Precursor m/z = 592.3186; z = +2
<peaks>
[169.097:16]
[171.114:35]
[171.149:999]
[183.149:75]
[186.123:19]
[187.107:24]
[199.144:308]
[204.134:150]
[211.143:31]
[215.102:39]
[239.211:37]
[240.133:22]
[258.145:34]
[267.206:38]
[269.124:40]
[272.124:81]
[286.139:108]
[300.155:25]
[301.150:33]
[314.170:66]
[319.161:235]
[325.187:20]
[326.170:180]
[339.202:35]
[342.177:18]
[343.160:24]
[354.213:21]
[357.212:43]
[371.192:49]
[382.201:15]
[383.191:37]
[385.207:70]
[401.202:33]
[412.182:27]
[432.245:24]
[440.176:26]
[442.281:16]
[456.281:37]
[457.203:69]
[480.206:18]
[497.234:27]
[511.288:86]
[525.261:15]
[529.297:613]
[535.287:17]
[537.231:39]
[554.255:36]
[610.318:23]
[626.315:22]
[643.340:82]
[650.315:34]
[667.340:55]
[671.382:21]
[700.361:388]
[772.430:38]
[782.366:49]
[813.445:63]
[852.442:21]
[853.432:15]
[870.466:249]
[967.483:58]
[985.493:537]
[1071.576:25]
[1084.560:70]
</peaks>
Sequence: VVDGLGNPIDGK
Confidence in the match: 99%
Elemental formula: C51H86N14O18
Monoisotopic mass: 1182.6245 Da
Mass error: -1.5 ppm
Matched intensity: 84%
Bonds covered: 10 of 11
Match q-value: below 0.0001
Protein: ATP synthase subunit alpha (atpA, Q5LNN9)
Residues: 107-118
Annotated peaks:
* 171.149 = a2
* 529.297 = y5
* 985.493 = y10
* 700.361 = y7
* 199.144 = b2
* 870.466 = y9
* 319.161 = y3
* 326.170 = int(PID)
* 204.134 = y2
* 286.139 = int(DGL)
* 511.288 = y5-18
* 643.340 = y6
* 272.124 = int(VDG)
* 183.149 = int(PI-28)
* 385.207 = int(VDGL)
* 1084.560 = y11
* 314.170 = b3
* 813.445 = y8
* 967.483 = y10-18
* 371.192 = b4
* 269.124 = int(GNP)
* 215.102 = int(VD)
* 383.191 = int(PIDG)
* 171.114 = int(GL)
* 301.150 = y3-18
* 211.143 = int(PI)
* 432.245 = y4
* 187.107 = y2-17
* 343.160 = int(DGLG)
* 626.315 = y6-17
* 325.187 = int(NPI)
* 186.123 = y2-18
* 342.177 = int(GLGN)
* 853.432 = y9-17

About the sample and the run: Organisms in this study: Alteromonas macleodii and Ruegeria pomeroyi DSS-3. Conditions of this sample: strain: DSS-3; material: cells; medium: acetate. Protein cleavage by trypsin. MS/MS acquired on Orbitrap Fusion.